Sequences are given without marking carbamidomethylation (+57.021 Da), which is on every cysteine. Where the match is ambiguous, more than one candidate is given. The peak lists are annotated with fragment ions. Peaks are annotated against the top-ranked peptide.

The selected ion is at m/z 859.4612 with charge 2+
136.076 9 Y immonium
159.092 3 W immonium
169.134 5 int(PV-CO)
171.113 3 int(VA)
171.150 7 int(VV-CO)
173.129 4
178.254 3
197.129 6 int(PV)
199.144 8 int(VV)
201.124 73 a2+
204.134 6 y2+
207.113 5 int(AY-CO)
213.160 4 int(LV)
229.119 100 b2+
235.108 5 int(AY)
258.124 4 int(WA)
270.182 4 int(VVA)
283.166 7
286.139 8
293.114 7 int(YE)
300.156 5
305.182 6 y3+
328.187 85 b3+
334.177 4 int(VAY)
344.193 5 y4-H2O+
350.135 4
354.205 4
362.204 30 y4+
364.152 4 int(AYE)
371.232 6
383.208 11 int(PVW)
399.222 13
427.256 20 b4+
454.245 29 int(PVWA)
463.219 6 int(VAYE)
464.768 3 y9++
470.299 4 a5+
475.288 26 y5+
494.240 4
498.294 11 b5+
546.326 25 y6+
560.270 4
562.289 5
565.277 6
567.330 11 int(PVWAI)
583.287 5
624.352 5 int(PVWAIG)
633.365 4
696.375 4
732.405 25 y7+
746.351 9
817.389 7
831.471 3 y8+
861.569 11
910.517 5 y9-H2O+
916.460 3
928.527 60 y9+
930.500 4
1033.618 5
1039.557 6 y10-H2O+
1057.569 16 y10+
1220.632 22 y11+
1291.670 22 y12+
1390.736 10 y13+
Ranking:
* DLVVAYEPVWAIGTGK (high)
Elemental formula: C81H124N18O23; Calculated mass: 1716.9087 Da; Cleavages seen: 13 of 15; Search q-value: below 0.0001; Stretches of unproven order: D1-L2, G15-K16

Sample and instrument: The sample is from Moorella thermoacetica ATCC 39073. The sample: strain: ATCC 39073. Digest: trypsin. The spectra come from Orbitrap Fusion Lumos, and fragmentation was by HCD.